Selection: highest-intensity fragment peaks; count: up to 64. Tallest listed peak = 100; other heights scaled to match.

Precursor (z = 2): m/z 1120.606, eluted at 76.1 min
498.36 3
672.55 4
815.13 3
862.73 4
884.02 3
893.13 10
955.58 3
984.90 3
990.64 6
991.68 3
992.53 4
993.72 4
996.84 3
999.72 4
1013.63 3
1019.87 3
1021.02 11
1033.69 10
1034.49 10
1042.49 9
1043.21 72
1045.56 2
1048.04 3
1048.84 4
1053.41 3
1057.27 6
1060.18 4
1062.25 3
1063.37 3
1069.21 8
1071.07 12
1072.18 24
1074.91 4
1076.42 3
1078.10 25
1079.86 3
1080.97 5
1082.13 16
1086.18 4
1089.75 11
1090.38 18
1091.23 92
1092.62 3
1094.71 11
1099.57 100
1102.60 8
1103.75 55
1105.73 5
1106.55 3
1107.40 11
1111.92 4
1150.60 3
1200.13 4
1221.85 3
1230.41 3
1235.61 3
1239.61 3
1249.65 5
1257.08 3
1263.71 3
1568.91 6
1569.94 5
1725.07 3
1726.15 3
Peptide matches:
1. ILTERGYSFVTTAEREIVR	0.60
Measured neutral mass: 2239.197 Da
Peak identities:
- 1033.69: b18^2
- 1568.91: b14
- 1249.65: b11-H2O
- 1569.94: b14 isotope
- 672.55: y5
- 1726.15: b15 isotope
- 498.36: y4-H2O
- 1725.07: b15
- 955.58: y8-H2O

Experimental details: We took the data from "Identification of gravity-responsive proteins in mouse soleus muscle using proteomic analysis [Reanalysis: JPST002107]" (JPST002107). Sample organism: Mus musculus. Soleus muscle proteins, apparently split into soluble and insoluble fractions, tryptic digestion, LC-MS/MS data-dependent acquisition on LTQ Orbitrap Elite; Mascot search against UniProt, 1% FDR; label-free quantification in Progenesis. Experimental condition: strain: C57BL/6J; material: soleus muscle; treatment: hypergravity. Proteins were subjected to digestion with trypsin. Spectrometer: LTQ Orbitrap Elite. MS2 resolution: low (0.5 m/z tolerance).